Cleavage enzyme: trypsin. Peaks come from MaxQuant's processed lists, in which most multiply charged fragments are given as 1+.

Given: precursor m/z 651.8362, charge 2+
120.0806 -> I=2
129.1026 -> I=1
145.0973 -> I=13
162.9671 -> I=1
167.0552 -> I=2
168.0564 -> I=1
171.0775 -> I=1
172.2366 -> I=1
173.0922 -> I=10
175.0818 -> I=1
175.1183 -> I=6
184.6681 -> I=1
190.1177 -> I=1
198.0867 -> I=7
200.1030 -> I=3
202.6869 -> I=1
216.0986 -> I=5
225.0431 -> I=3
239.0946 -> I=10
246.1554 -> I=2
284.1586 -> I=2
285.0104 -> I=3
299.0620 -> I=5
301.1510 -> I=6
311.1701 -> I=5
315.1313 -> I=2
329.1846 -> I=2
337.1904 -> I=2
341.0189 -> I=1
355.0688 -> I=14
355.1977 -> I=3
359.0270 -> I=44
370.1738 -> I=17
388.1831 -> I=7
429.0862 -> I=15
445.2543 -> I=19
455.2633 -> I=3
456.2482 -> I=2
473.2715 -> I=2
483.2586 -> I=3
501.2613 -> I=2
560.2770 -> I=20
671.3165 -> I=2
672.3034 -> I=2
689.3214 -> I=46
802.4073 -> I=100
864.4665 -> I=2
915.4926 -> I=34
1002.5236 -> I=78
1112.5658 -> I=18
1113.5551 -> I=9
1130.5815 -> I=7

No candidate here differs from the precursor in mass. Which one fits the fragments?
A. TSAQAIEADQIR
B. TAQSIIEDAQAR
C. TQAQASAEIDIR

TAQSIIEDAQAR, candidate B.

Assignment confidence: 99%
Interpreted peaks: 145.10 -> a2 | 173.09 -> b2 | 175.12 -> y1 | 198.09 -> int(QS-H2O) | 200.10 -> int(AQ) | 216.10 -> int(QS) | 246.16 -> y2 | 301.15 -> b3 | 311.17 -> int(QSI-H2O) | 315.13 -> int(DAQ) | 329.18 -> int(QSI) | 370.17 -> b4-H2O | 388.18 -> b4 | 445.25 -> y4 | 483.26 -> b5-H2O | 560.28 -> y5 | 671.32 -> y6-H2O | 689.32 -> y6 | 802.41 -> y7 | 915.49 -> y8 | 1002.52 -> y9 | 1112.57 -> y10-H2O | 1113.56 -> y10-NH3 | 1130.58 -> y10